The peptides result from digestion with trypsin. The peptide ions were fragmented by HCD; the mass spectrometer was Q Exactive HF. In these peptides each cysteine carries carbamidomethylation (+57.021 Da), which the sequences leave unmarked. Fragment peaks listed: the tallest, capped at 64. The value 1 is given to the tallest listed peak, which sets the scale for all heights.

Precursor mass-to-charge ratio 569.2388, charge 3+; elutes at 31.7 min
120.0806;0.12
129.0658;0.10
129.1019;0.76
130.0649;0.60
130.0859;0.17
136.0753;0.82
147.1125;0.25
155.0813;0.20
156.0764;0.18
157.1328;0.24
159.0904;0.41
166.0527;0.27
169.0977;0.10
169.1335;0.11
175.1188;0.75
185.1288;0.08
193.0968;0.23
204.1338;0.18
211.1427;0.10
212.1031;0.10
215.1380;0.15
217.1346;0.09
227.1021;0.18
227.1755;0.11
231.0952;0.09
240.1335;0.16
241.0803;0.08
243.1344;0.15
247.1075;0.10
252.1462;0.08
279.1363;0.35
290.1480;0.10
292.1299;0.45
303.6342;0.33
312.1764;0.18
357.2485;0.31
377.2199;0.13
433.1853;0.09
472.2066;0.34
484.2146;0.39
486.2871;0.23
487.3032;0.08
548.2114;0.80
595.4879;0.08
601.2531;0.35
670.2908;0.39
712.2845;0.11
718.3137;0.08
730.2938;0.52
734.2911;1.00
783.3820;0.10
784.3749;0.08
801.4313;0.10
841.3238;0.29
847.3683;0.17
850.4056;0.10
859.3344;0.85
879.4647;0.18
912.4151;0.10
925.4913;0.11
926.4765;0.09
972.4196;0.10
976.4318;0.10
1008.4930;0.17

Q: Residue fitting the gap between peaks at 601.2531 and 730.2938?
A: Observed 129.0407, residue mass 129.0426, matched to glutamate (E).

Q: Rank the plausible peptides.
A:
1. M(ox)REDWIEEECHR (prob. 0.99)

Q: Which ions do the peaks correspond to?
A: y1 +R at 175.1188, y2 +H at 312.1764, y3 +C at 472.2066, y4 +E at 601.2531, y5 +E at 730.2938, y6 +E at 859.3344, y7 +I at 972.4196, b3 +M(ox)RE at 433.1853, b4 +D at 548.2114, b5 +W at 734.2911, b6 +I at 847.3683, y5-18 at 712.2845, y6-18 at 841.3238, b4-64 at 484.2146, b5-64 at 670.2908, b6-64 at 783.3820, b7-64 at 912.4151, imm W at 159.0904

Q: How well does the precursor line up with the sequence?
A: Calc. m/z 569.2401, error -2.3 ppm.

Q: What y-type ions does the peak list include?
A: y1, y2, y3, y4, y5, y6 and y7.